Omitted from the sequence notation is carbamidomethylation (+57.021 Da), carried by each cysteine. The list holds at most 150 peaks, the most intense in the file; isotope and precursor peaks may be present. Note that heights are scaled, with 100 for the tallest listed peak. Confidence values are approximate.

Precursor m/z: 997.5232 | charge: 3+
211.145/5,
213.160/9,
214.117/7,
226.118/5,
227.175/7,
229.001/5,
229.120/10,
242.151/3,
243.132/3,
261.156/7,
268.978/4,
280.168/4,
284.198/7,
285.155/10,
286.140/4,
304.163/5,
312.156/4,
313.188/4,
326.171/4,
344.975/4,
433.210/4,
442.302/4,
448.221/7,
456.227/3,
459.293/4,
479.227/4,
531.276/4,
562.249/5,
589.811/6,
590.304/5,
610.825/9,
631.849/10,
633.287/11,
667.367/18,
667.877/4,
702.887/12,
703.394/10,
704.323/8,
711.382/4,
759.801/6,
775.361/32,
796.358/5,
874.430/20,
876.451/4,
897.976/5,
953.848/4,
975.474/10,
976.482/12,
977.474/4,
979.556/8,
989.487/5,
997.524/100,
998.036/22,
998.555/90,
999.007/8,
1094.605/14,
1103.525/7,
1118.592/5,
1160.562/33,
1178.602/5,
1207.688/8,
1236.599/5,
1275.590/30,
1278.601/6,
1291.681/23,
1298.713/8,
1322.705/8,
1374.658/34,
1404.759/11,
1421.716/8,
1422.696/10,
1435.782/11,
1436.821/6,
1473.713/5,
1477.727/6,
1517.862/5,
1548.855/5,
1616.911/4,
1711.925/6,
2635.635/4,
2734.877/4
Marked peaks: 304.163 y2 +ER, 433.210 y3 +E, 562.249 y4 +E, 633.287 y5 +A, 704.323 y6 +A, 775.361 y7 +A, 874.430 y8 +V, 975.474 y9 +T, 1103.525 y10 +Q, 1160.562 y11 +G, 1275.590 y12 +D, 1374.658 y13 +V, 1473.713 y14 +V, 227.175 b2 +IL, 284.198 b3 +G, 1094.605 b10, 631.849 b12++ +PA, 667.367 b13++ +A, 1404.759 b14 +A, 702.887 b14++, 1517.862 b15 +L, 1616.911 b16 +V, 479.227 y9-H2O++, 997.524 prec+++, 213.160 internal LV, 214.117 internal AAA, 242.151 internal VAA, 285.155 internal GIN, 313.188 internal VAAA, 703.394 b14++ M+1, 976.482 y9 M+1
Shortlist:
- ILGINALFHDPAAALVVDGQTVAAAEEER: 0.99
Molecular formula: C132H212N36O43; Monoisotopic mass: 2989.5509 Da; Bonds covered: 19 of 28; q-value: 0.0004; Species: Streptomyces rimosus; Measured neutral mass: 2989.548 Da

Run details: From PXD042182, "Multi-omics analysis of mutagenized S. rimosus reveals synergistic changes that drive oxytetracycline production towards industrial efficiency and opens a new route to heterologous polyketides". The sample originates from Streptomyces rimosus subsp. rimosus. Sample conditions: material: cells. The digestion used trypsin. MS used: Q Exactive HF. The software merged each recognised isotope cluster into one peak at charge 1.